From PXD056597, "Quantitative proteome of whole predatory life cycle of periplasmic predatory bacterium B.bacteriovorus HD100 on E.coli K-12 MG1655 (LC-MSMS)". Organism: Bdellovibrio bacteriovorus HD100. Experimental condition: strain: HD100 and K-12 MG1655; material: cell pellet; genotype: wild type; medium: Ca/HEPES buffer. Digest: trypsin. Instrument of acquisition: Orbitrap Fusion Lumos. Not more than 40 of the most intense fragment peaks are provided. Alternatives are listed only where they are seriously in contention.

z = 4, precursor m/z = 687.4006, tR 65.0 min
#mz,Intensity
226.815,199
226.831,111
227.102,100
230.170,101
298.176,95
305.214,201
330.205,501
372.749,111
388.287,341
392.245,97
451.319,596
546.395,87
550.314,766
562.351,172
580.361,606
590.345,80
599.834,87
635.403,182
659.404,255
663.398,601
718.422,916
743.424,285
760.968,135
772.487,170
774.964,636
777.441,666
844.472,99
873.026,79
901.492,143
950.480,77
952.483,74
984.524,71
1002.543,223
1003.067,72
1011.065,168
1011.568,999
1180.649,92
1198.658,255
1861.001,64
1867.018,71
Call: [+304.2071]-STGINPEK[+304.2071]IPVTGTYEK[+304.2071]
ID confidence: 0.99
Modified residues: a TMTpro tag on the N-terminus, a TMTpro tag on K8 and a TMTpro tag on K17 | Molecular formula: C105[13C]21H207N23[15N]6O37 | Matched intensity: 71% | Protein match: Uncharacterized protein (Bd2498, Q6MKA8) | Position in protein: 141-157 | Measured neutral mass: 2745.573 Da | Order not fixed by the main ion series: T2-G3, P6-K8, P10-V11
Fragment assignments:
y1 451.319
y2 580.361
y3 743.424
y4 844.472
y5 901.492
y6 1002.543
y8 1198.658
y8^2+ 599.834
b1 392.245
b3 550.314
b4 663.398
b5 777.441
b8^2+ 718.422
b9^2+ 774.964
b11^2+ 873.026
y2-H2O 562.351
y6-H2O 984.524
y8-H2O 1180.649
a4 635.403
internal PE 227.102
internal PVT 298.176
internal K[+304.2071]I 546.395
internal PEK[+304.2071] 659.404
internal PEK[+304.2071]I 772.487
whole tag 305.214